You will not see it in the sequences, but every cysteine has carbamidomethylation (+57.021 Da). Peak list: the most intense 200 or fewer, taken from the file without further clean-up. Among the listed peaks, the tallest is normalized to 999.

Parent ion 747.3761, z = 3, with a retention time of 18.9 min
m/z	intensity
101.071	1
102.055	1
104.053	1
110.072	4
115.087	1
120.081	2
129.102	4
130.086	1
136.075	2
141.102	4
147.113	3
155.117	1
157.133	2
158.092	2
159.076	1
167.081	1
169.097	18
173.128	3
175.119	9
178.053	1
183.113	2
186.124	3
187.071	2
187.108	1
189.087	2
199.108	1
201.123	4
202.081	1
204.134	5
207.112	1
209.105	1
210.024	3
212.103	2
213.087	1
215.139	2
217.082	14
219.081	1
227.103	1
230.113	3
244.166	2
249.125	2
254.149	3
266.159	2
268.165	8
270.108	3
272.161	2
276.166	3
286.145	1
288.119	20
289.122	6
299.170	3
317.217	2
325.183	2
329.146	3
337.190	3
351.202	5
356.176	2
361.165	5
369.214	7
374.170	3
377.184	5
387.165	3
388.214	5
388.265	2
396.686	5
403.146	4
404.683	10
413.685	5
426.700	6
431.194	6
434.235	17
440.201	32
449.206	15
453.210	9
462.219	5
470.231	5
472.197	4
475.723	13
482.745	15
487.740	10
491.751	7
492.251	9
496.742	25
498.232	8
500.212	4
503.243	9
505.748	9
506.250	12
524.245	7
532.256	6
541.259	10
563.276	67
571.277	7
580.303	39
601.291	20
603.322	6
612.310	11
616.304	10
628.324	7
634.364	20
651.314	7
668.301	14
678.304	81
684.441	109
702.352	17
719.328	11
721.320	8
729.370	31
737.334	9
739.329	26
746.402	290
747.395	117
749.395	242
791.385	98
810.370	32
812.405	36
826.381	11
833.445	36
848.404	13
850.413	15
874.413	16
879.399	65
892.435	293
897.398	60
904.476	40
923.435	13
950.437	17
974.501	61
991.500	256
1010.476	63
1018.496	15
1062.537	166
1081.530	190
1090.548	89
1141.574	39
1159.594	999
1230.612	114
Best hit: HKEEGSAASLAPAVTLDESATR (prob. 99%)
Mods: none; Theoretical neutral mass: 2239.1081 Da; Precursor error: -0.7 ppm; Matched intensity: 67%; Cleavages seen: 17 of 21; Source protein: C2H2-type domain-containing protein (PPAR00522_LOCUS6609, A0A6U0V2M0); Protein positions: 734-755
Explained peaks:
  102.055 immonium E
  110.072 immonium H
  141.102 int. AP-28
  158.092 y1-17
  159.076 int. SA
  169.097 int. AP
  173.128 int. SL-28
  175.119 y1
  183.113 int. SL-18
  187.071 int. EG
  189.087 int. ES-28
  201.123 int. SL
  209.105 y4-17(2+)
  212.103 int. SAA-18
  215.139 int. TL
  217.082 int. ES
  230.113 int. SAA
  254.149 int. ASL-18
  266.159 b2
  268.165 int. PAV
  270.108 int. ESA-18
  272.161 int. ASL
  276.166 y2
  288.119 int. ESA
  289.122 int. ESA 13C
  361.165 b7-18(2+)
  369.214 int. SLAP
  396.686 b8-18(2+)
  403.146 int. EEGS
  434.235 y4
  440.201 b9-18(2+)
  449.206 b9(2+)
  487.740 y9-17(2+)
  496.742 b10-18(2+)
  505.748 b10(2+)
  524.245 b4
  532.256 b11-18(2+)
  541.259 b11(2+)
  563.276 y5
  580.303 y11(2+)
  616.304 b13-18(2+)
  668.301 b6
  678.304 y6
  721.320 b7-18
  739.329 b7
  791.385 y7
  810.370 b8
  850.413 y18-17(2+)
  874.413 y8-18
  879.399 b9-18
  892.435 y8
  897.398 b9
  991.500 y9
  1010.476 b10
  1062.537 y10
  1081.530 b11
  1141.574 y11-18
  1159.594 y11
  1230.612 y12

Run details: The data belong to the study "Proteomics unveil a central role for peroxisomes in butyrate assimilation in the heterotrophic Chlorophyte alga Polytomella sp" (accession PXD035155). Sample origin: Polytomella sp. SAG 198.80. Experimental condition: strain: SAG 198.80; material: cells; medium: HBP medium with butyrate (1 gC/L); time: exponential growth phase. The peptides come from proteins digested with trypsin. Recorded on Q Exactive HF.